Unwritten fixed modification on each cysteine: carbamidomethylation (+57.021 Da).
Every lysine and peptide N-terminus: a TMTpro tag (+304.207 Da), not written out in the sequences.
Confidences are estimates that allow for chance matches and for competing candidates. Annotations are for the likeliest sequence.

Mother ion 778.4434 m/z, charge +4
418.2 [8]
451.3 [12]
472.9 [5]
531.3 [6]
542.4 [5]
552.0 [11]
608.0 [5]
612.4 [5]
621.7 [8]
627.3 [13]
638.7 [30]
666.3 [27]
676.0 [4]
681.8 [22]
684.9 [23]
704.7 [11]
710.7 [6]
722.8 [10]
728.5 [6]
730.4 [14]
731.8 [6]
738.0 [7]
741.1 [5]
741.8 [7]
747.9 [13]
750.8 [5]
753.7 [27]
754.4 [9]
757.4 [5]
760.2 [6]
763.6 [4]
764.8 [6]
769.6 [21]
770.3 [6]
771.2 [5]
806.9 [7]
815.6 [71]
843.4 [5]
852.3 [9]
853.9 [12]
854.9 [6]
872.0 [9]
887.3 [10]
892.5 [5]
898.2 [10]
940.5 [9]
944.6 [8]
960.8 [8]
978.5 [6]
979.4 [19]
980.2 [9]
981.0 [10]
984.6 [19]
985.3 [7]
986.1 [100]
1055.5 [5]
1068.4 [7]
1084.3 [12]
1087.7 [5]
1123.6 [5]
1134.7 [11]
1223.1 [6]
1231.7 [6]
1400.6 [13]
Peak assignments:
451.3	y1
666.3	y3
852.3	y5
1068.4	y7
872.0	y10++
940.5	y11++
1055.5	y13++
1084.3	y14++
1134.7	y15++
418.2	b1
531.3	b2
730.4	b4
843.4	b5
944.6	b6
1231.7	b9
684.9	b10++
638.7	b12+++
681.8	b13+++
753.7	b15+++
1223.1	b17++
853.9	b18+++
984.6	b7-NH3
552.0	b8++ or y2
815.6	y9++ or b17+++
Peptide call: ILAQITGTEHLKESEADNTK, almost certain
Mods: only the fixed ones
Precursor mass error: +0.1 ppm
Explained intensity: 48%
Backbone bonds with an ion: 14 of 19
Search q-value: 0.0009
Source protein: PDZ and LIM domain protein 5 (PDLIM5, Q96HC4)
Neutral mass: 3109.744 Da

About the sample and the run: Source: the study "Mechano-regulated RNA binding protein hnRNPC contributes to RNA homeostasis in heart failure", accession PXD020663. The specimen is from Homo sapiens. Digestion protease: trypsin. These are CID spectra acquired on Orbitrap Fusion Lumos. The fragment scans are low resolution (about ±0.5 m/z).